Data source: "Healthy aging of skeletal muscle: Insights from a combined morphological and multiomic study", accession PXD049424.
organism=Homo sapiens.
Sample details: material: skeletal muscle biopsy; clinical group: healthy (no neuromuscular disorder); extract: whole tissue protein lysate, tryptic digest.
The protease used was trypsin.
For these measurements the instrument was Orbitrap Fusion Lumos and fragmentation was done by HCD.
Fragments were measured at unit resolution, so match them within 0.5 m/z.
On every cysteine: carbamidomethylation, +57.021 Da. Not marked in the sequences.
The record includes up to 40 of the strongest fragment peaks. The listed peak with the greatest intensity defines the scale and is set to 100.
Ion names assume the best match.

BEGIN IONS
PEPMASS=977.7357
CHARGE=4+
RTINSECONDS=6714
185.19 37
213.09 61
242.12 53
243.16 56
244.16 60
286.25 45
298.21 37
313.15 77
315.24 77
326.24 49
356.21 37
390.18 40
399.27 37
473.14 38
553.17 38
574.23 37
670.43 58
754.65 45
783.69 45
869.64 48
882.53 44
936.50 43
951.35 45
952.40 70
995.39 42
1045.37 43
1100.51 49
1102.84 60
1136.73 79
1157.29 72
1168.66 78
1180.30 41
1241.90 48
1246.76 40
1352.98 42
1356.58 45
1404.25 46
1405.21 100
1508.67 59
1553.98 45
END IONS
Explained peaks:
315.24 y3 +PAK
1553.98 y14
869.64 y16(2+) +AI
951.35 y17(2+) +Y
1045.37 y19(2+) +TS
1102.84 y20(2+) +D
1241.90 y22(2+) +FM
1404.25 y25(2+) +PDI
936.50 y25(3+)
242.12 b2 +LQ
313.15 b3 +A
670.43 b6 +IED
882.53 b8 +LV
1100.51 b10 +SM
Candidate sequences: {"LQAIEDLVSMPDIFMDTSYAIAMHFHLSTSQVPAK at M+1": "60%", "LQAIEDLVSMPDIFMDTSYAIAMHFHLSTSQ[Deamidated]VPAK": "20%", "none of these": "20%"}
Deamidation and a 13C precursor both add about 1 Da.
Neutral mass: 3906.914 Da (M+1 peak)